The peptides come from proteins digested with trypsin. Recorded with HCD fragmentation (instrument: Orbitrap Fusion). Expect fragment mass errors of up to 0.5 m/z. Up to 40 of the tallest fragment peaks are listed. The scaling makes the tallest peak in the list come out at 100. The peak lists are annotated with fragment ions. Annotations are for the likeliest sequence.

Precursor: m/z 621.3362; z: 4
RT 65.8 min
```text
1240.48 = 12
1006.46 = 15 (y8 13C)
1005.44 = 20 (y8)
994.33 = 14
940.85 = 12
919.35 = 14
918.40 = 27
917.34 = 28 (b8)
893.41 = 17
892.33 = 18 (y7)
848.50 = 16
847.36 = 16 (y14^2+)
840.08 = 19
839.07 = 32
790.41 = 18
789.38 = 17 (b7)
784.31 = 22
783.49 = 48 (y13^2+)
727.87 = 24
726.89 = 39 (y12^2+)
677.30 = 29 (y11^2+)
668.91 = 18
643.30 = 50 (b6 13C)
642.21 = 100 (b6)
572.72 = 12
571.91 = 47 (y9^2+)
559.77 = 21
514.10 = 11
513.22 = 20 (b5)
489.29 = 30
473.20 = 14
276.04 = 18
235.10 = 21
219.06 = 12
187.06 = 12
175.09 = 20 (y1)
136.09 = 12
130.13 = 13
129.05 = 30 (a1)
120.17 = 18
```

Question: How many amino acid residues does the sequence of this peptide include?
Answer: Residue count: 21.

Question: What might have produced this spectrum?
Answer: RVLSGEFQIVNPHLMKDLTER (firm)